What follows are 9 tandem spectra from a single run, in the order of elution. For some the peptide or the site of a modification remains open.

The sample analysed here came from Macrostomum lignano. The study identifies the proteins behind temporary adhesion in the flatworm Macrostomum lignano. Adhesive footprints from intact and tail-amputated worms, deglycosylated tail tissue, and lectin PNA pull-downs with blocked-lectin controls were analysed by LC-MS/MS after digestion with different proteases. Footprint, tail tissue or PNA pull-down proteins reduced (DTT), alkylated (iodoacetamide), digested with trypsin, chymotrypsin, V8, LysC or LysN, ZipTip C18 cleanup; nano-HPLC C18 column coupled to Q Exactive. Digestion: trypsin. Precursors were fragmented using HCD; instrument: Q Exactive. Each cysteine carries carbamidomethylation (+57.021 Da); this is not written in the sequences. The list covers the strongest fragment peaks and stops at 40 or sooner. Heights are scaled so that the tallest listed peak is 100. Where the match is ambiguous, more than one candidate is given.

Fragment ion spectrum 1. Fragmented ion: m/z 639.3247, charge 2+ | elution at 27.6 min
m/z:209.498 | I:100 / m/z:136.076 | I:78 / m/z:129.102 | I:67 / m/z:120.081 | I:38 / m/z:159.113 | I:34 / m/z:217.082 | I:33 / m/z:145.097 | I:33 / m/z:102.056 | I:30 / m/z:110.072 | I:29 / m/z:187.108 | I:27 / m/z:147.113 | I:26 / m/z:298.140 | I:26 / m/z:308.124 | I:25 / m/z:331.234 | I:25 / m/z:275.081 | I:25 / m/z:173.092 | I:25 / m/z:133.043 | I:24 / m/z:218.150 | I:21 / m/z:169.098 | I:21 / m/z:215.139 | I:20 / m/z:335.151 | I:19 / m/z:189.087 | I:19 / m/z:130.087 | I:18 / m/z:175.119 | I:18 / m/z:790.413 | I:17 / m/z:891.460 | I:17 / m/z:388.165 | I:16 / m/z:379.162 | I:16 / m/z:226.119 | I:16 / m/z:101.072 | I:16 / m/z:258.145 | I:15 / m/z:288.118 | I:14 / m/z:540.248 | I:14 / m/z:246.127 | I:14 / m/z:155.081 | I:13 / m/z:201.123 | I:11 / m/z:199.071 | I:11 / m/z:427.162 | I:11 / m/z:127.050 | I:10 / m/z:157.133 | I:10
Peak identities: 147.11 y1 +K, 218.15 y2 +A, 331.23 y3 +L, 790.41 y7, 891.46 y8 +T, 187.11 b2 +VS, 129.10 y1-H2O, 130.09 y1-NH3, 201.12 y2-NH3, 169.10 b2-H2O, 298.14 b3-H2O, 159.11 a2, 288.12 internal-SEA, 102.06 Imm-E, 133.04 Imm-C(cam)
Top candidate: VSEATGCEILAK (near certain, 99%)
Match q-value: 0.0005

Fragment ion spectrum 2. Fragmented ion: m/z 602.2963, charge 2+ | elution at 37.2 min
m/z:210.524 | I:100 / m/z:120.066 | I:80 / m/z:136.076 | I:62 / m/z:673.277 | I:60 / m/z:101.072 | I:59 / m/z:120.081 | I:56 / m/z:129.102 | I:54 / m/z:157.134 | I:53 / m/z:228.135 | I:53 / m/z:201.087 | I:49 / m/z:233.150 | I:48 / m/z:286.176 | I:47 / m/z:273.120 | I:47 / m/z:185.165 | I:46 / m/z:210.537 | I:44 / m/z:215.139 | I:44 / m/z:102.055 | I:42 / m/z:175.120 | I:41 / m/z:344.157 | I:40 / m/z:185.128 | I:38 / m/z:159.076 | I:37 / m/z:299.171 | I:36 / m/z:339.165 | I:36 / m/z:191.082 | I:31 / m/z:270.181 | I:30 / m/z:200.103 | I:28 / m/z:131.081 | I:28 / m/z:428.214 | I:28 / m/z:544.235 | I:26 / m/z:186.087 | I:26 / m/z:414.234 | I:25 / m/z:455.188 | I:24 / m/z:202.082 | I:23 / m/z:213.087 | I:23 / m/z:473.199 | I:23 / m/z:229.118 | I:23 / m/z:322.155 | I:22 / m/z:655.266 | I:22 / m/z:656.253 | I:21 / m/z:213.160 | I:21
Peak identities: no ion series assigned
Top candidate: none found

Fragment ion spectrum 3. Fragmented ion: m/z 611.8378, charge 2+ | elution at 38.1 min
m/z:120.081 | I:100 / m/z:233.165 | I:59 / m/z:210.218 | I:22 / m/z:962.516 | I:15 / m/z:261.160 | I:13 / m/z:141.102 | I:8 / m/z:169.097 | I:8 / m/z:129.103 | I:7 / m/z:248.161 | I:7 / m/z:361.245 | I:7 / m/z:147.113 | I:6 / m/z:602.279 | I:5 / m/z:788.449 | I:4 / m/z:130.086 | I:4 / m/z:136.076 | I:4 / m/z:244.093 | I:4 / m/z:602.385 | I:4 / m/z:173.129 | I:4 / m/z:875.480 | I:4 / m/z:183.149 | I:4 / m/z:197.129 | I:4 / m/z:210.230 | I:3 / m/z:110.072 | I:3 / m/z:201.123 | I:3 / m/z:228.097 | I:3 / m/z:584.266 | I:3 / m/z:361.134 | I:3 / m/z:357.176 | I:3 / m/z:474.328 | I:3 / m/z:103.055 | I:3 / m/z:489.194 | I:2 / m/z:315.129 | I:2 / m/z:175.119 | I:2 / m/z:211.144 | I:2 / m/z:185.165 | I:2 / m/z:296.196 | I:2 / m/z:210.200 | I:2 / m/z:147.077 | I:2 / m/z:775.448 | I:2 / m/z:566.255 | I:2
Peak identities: 147.11 y1 +K, 248.16 y2 +T, 361.25 y3 +L, 474.33 y4 +L, 602.39 y5 +Q, 788.45 y7 +AD, 875.48 y8 +S, 962.52 y9 +S, 261.16 b2 +FL, 129.10 y1-H2O, 130.09 y1-NH3, 233.17 a2, 173.13 internal-LS-CO, 201.12 internal-LS, 244.09 internal-DQ, 315.13 internal-ADQ, 357.18 internal-DQL, 361.13 internal-SSAD, 120.08 Imm-F
Top candidate: FLSSADQLLTK (near certain, 99%)
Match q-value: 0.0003

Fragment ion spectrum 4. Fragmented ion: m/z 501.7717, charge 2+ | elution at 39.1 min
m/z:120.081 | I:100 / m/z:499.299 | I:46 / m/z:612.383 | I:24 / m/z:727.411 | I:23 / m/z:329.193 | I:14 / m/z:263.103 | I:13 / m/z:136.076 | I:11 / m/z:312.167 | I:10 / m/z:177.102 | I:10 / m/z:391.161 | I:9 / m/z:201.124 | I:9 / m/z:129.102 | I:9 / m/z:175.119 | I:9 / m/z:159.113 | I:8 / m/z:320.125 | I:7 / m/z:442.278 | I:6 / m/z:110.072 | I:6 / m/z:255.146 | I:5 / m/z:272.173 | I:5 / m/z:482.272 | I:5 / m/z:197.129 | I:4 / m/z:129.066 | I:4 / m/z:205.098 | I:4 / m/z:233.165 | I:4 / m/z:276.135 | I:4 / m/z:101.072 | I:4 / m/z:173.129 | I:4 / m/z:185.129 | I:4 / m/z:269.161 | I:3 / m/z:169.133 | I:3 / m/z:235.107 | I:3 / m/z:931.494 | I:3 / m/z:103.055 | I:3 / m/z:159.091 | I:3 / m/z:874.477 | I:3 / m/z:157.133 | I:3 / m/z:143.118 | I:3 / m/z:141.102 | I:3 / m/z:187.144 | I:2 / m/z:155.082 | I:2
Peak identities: 175.12 y1 +R, 272.17 y2 +P, 727.41 y6, 874.48 y7 +F, 276.14 b2 +QF, 255.15 y2-NH3, 101.07 a1, 120.08 Imm-F
Top candidate: QFKETPPR (toss-up, 50%)

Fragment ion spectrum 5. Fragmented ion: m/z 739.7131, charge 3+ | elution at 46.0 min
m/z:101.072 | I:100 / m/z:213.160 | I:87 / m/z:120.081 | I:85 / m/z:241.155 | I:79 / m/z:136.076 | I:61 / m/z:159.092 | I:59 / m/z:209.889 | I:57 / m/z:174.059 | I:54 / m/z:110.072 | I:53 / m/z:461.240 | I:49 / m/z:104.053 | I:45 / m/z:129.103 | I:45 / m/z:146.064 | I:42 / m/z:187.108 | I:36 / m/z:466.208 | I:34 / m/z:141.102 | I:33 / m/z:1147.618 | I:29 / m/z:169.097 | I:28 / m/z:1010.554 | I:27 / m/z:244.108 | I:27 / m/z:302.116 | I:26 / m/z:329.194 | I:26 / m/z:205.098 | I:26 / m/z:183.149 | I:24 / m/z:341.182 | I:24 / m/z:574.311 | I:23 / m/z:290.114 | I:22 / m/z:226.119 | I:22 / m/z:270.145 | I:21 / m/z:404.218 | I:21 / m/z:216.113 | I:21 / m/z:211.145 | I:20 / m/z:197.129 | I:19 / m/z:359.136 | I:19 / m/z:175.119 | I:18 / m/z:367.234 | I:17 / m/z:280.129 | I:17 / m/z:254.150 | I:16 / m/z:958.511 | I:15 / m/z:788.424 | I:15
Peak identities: 175.12 y1 +R, 329.19 y3 +GP, 1010.55 y9, 1147.62 y10 +H, 574.31 y10(2+), 788.42 y14(2+), 958.51 y18(2+), 174.06 b1 +[+42.0106]-M, 302.12 b2 +Q, 146.06 a1, 254.15 internal-VGP, 270.15 internal-PAT, 341.18 internal-PATA, 101.07 Imm-Q, 104.05 Imm-M, 110.07 Imm-H, 120.08 Imm-F
Top candidate: [+42.0106]-MQPATAVETVHGQLFHVGPR (very likely, 90%)
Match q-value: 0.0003

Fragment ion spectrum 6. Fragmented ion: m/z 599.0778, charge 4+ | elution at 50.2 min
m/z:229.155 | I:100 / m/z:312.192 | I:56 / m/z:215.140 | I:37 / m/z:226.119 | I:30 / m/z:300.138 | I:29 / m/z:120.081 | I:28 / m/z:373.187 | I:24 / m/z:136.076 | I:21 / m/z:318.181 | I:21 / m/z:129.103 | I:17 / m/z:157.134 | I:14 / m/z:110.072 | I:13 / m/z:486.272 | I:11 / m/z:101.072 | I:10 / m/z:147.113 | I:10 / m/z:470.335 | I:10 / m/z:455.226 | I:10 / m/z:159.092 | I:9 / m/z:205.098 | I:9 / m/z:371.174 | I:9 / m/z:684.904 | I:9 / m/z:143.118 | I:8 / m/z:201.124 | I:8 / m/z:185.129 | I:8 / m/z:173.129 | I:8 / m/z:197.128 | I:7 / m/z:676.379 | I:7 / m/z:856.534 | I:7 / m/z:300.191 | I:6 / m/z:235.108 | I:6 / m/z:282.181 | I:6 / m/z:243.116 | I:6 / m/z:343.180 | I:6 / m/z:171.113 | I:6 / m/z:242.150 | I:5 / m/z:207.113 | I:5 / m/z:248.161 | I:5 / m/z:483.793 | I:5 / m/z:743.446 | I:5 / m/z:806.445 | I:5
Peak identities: 147.11 y1 +K, 248.16 y2 +T, 676.38 y12(2+), 201.12 b2 +IS, 300.19 b3 +V, 129.10 y1-H2O, 282.18 b3-H2O, 173.13 a2, 101.07 Imm-Q, 110.07 Imm-H, 136.08 Imm-Y
Top candidate: ISVAGISSNNVAYLAHAIHQVTK (toss-up, 60%)

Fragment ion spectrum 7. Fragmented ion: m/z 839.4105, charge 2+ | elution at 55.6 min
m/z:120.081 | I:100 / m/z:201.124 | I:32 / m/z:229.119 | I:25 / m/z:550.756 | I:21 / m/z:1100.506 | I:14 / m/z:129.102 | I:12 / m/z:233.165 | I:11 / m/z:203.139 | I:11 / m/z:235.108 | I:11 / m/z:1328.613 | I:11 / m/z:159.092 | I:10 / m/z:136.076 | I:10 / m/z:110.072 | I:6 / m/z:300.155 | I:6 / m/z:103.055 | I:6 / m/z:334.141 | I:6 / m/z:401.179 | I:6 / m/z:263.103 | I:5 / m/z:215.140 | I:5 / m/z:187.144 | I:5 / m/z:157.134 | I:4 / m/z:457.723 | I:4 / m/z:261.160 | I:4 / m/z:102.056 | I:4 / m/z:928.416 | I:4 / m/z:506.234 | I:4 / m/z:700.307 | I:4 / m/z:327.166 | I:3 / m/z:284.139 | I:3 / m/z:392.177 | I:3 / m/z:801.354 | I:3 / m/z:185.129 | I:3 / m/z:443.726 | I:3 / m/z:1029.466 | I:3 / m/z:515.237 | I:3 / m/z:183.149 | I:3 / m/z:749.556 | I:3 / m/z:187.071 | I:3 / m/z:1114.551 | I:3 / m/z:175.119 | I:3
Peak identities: no ion series assigned
Top candidate: unassigned

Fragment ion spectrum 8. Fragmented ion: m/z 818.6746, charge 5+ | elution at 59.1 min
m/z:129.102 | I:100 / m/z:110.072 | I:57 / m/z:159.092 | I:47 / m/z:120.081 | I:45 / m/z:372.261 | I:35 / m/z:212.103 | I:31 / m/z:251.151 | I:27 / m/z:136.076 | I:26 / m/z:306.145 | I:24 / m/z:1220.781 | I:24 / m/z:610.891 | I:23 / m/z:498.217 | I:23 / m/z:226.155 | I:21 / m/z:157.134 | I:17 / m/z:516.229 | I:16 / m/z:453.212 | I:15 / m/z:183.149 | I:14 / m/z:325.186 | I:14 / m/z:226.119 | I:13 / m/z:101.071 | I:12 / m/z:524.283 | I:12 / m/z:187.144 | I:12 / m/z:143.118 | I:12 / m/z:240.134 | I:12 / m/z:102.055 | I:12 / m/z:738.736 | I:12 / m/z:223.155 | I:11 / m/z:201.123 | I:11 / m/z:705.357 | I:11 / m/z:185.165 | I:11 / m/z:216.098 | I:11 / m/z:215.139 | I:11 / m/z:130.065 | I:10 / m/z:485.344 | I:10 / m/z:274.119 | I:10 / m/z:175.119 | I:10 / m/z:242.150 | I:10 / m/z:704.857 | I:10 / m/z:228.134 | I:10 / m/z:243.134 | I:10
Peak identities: no ion series assigned
Top candidate: unassigned

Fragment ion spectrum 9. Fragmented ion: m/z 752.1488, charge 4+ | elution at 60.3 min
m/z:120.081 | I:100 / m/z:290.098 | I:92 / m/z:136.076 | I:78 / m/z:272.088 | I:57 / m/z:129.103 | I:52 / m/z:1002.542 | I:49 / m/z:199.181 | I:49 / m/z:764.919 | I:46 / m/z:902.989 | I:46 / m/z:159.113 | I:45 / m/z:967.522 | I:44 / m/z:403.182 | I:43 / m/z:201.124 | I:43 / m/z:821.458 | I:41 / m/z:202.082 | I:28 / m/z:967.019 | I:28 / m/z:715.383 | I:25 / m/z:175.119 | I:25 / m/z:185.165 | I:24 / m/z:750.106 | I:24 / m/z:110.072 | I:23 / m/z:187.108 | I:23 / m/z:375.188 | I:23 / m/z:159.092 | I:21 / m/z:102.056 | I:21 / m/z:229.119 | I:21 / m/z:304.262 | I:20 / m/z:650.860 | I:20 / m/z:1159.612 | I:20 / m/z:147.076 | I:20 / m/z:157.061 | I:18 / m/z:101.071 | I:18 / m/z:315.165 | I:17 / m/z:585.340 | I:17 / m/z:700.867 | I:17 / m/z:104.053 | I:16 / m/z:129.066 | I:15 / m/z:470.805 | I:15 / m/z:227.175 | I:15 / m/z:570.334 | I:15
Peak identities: 470.81 y8(2+), 585.34 y11(2+) +GGD, 650.86 y12(2+) +M, 715.38 y13(2+) +E, 764.92 y14(2+) +V, 821.46 y15(2+) +L, 902.99 y16(2+) +Y, 967.02 y17(2+) +Q, 1002.54 y18(2+) +A, 1159.61 y21(2+) +SNL, 290.10 b3 +SSD, 403.18 b4 +L, 129.10 y1-H2O, 157.06 b2-H2O, 272.09 b3-H2O, 147.08 a2, 375.19 a4, 159.11 internal-VS-CO, 187.11 internal-VS, 199.18 internal-LI-CO, 201.12 internal-DL-CO, 202.08 internal-SN, 227.18 internal-LI, 229.12 internal-DL, 315.17 internal-SNL, 101.07 Imm-Q, 102.06 Imm-E, 104.05 Imm-M, 136.08 Imm-Y, 967.52 y17(2+)+i
Top candidate: SSDLVSVSNLAQYLVEMGGDRASPLIRK (very likely, 90%)
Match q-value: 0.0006